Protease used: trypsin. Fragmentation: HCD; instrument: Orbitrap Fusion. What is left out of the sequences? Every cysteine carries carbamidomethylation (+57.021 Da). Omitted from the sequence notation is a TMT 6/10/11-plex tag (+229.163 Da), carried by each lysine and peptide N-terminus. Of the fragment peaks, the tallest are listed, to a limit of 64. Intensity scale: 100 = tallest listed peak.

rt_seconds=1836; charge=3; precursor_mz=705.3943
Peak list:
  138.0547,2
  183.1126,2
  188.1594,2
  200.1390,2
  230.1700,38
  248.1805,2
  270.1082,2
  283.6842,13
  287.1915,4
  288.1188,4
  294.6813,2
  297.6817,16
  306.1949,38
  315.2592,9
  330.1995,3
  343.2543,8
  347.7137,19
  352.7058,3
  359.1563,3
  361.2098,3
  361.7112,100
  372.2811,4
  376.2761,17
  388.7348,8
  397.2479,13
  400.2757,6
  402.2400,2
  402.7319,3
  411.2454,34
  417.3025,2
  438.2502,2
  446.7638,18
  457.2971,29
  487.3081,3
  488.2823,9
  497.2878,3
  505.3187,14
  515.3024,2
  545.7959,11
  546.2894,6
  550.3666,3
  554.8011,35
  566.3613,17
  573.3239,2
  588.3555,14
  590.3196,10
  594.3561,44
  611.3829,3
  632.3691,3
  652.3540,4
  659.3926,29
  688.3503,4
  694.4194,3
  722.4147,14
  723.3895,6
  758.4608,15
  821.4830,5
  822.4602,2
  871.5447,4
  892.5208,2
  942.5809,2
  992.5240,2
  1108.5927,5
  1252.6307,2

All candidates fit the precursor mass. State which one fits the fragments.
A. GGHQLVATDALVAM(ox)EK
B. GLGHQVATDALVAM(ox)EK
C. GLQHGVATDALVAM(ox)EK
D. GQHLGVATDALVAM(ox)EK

GLGHQVATDALVAM(ox)EK, listed as B.

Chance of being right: 99%
Marked peaks: whole tag 230.1700 | ATD-H2O internal 270.1082 | b1 287.1915 | ATD internal 288.1188 | b4²⁺ 297.6817 | b5-H2O²⁺ 352.7058 | ATDA internal 359.1563 | b5²⁺ 361.7112 | a2 372.2811 | y1 376.2761 | b2 400.2757 | b6-H2O²⁺ 402.2400 | b6-NH3²⁺ 402.7319 | b6²⁺ 411.2454 | b7-NH3²⁺ 438.2502 | b7²⁺ 446.7638 | b3 457.2971 | y2-H2O 487.3081 | b8²⁺ 497.2878 | y2 505.3187 | b9-H2O²⁺ 545.7959 | b9-NH3²⁺ 546.2894 | b9²⁺ 554.8011 | a4 566.3613 | y3-CH4SO 588.3555 | b10²⁺ 590.3196 | b4 594.3561 | y3 652.3540 | y4-CH4SO 659.3926 | a5 694.4194 | b5 722.4147 | y4 723.3895 | y5-CH4SO 758.4608 | b6 821.4830 | y5 822.4602 | y6-CH4SO 871.5447 | b7 892.5208 | y7-CH4SO 942.5809 | b9 1108.5927